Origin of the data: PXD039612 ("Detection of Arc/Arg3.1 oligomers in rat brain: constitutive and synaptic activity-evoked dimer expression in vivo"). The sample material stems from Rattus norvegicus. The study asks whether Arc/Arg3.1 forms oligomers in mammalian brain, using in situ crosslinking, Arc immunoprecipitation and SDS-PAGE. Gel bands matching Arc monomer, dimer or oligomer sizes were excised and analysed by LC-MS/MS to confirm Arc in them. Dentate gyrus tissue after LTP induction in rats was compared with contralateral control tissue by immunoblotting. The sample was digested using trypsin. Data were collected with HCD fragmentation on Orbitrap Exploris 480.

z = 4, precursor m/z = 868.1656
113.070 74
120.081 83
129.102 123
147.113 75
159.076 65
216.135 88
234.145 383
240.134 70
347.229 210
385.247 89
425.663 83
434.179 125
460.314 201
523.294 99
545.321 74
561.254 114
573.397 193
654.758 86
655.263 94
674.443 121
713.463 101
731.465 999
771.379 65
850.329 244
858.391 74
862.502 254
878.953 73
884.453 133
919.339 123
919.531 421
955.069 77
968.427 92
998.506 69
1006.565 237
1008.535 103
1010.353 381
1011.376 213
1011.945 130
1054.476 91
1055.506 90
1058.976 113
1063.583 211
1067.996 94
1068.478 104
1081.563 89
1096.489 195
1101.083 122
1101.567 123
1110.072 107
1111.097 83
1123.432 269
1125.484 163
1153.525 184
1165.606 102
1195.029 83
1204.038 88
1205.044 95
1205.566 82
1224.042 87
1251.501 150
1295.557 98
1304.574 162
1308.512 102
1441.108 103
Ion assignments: no ion series assigned
Top hit: no peptide assigned